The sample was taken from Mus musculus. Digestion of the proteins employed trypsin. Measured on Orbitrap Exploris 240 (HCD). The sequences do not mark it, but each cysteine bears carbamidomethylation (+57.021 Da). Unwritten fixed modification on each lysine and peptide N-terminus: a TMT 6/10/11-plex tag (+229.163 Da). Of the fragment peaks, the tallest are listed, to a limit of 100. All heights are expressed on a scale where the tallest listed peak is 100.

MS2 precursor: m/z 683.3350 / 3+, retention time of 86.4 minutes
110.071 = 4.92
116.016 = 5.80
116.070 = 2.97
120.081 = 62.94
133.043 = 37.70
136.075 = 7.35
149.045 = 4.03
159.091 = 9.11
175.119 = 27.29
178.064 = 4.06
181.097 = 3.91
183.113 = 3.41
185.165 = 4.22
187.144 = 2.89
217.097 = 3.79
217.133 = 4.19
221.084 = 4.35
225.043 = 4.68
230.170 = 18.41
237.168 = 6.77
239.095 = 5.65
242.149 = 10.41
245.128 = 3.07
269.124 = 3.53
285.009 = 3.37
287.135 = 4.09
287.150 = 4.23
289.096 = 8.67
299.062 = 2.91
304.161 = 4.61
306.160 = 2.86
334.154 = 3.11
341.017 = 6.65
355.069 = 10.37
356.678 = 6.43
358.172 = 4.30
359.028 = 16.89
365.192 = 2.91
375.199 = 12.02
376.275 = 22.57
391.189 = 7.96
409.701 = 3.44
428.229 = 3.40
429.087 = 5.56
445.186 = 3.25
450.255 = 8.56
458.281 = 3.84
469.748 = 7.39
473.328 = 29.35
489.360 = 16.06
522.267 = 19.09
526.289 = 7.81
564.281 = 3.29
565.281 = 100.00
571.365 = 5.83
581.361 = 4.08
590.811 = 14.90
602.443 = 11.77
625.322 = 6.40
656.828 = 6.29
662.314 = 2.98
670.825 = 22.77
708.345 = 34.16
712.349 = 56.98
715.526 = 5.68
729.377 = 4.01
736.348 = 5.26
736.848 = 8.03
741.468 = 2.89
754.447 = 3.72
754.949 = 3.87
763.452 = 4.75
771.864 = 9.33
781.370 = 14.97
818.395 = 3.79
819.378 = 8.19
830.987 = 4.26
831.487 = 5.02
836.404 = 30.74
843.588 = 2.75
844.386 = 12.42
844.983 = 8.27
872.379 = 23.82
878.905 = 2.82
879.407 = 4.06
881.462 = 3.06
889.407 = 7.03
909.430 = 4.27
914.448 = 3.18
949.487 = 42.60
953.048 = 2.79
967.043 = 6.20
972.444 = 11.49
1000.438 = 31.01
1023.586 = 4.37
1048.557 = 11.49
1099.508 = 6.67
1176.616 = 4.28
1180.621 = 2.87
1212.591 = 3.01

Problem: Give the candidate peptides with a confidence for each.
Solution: GYDFCQVLQWFAER 0.99

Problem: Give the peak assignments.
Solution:
- 120.08: immonium F
- 133.04: immonium C(cam)
- 136.08: immonium Y
- 159.09: immonium W
- 175.12: y1
- 230.17: cleaved tag
- 242.15: internal LQ
- 287.14: y2-NH3
- 289.10: internal CQ
- 304.16: y2
- 306.16: internal WF-CO
- 334.15: internal WF
- 358.17: y3-NH3
- 375.20: y3
- 409.70: y6-H2O++
- 428.23: internal LQW
- 450.26: b2
- 522.27: y4
- 565.28: b3
- 708.35: y5
- 712.35: b4
- 818.40: y6-H2O
- 819.38: y6-NH3
- 836.40: y6
- 844.39: a5
- 872.38: b5
- 949.49: y7
- 972.44: a6
- 1000.44: b6
- 1048.56: y8
- 1099.51: b7
- 1176.62: y9
- 1212.59: b8
Probably co-isolated: TLHQGDGLECMAMTIQILLK/4 at m/z 683.38, with y1 376.28, y2 489.36, b3 581.36, y3 602.44, y4 715.53, y5 843.59, b6 881.46, b9 1180.62